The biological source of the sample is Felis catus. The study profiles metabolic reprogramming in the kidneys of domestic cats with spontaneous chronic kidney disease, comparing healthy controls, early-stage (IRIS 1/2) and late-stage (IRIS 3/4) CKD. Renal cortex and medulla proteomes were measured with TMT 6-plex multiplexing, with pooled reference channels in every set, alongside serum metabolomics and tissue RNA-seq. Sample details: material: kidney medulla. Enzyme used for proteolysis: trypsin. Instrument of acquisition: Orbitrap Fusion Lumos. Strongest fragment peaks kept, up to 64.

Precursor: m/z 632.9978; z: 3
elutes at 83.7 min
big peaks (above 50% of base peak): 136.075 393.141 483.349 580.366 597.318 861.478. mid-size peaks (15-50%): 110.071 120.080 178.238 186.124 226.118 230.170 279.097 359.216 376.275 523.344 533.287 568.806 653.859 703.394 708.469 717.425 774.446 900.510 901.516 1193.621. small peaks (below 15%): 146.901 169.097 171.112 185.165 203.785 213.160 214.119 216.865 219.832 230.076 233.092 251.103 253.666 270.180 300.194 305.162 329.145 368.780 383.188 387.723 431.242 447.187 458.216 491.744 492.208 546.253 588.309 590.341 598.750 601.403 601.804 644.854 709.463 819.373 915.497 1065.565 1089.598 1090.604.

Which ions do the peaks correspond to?
ion	m/z
y1	376.275
y2	523.344
y3	580.366
y4	717.425
y4²⁺	359.216
y5	774.446
y5²⁺	387.723
y6	861.478
y6²⁺	431.242
y8	1065.565
y8²⁺	533.287
y9²⁺	568.806
y10	1193.621
y10²⁺	597.318
y11²⁺	653.859
y12²⁺	703.394
b2	279.097
b3	393.141
b4	492.208
y10-H2O²⁺	588.309
y11-H2O²⁺	644.854
a2	251.103
int(IG)	171.112
int(VI-CO)	185.165
int(NV-CO)	186.124
int(VI)	213.160
int(NV)	214.119
int(DN)	230.076
int(VIG)	270.180
int(DNV)	329.145
Imm-H	110.071
Imm-F	120.080
Imm-Y	136.075
intact tag	230.170

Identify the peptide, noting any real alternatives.
YDNVVIGAGFSGHGFK(+229.16) [99%]

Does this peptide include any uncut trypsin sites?
It has none.

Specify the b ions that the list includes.
b2, b3 and b4.